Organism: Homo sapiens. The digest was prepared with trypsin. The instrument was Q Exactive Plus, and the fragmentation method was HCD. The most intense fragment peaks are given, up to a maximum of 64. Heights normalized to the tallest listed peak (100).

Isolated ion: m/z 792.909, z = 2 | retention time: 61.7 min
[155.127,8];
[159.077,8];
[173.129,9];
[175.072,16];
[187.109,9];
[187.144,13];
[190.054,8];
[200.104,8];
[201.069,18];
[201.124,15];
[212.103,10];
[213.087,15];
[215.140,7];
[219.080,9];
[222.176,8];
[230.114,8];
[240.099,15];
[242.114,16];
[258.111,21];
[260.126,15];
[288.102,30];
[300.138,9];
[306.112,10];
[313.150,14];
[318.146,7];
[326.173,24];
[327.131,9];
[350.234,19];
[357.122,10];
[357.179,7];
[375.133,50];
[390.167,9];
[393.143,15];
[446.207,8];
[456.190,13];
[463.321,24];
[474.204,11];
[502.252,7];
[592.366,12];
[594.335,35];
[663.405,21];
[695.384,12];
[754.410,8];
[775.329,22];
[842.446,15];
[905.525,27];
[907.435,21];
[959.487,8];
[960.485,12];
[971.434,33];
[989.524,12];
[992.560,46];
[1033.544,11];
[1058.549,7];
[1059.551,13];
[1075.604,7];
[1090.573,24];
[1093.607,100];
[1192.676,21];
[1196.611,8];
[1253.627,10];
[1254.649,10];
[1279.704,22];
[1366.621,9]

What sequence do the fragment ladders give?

The precursor at m/z 792.909 with charge 2+ has a neutral mass of 1583.803 Da.

y series, read from the C-terminus, starting from water plus a proton (19.018):
y 222.176: +203.158 = residues left unassigned
y 350.234: +128.058 = Q
y 463.321: +113.087 = L/I
y 592.366: +129.045 = E
y 663.405: +71.039 = A
y 905.525: +242.120 = a gap, perhaps E + L/I, or K + N, or N + Q
y 992.560: +87.035 = S
y 1093.607: +101.047 = T
y 1192.676: +99.069 = V
y 1279.704: +87.028 = S
From the last y ion to the whole peptide (MH+): 305.11 = residues left unassigned

Take a proton (1.007) as the start and read the b series from the N-terminus:
b2 175.072: +174.065 = a gap, perhaps A + C, or S + S
b3 306.112: +131.040 = M
b4 393.143: +87.031 = S

Result: [174.065]MSVTS[242.120]AELQ[203.158], incomplete where a mass is shown. Each L may be isoleucine.

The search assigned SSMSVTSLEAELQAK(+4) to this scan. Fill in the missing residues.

174.065 Da is SS, whose residues add up to 174.064.
242.120 Da is LE, whose residues add up to 242.127.
203.158 Da is AK(+4), whose residues add up to 203.157.
The whole peptide comes to 1583.801 Da, against 1583.803 measured.

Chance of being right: 99%
Fragment annotation: 173.129 is VT-CO internal | 175.072 is b2 | 187.109 is SV internal | 200.104 is QA internal | 201.069 is SM-H2O internal | 201.124 is VT internal | 219.080 is SM internal | 222.176 is y2 | 288.102 is b3-H2O | 306.112 is b3 | 350.234 is y3 | 375.133 is b4-H2O | 393.143 is b4 | 463.321 is y4 | 474.204 is b5-H2O | 592.366 is y5 | 663.405 is y6 | 905.525 is y8 | 992.560 is y9 | 1075.604 is y10-H2O | 1093.607 is y10 | 1192.676 is y11 | 1279.704 is y12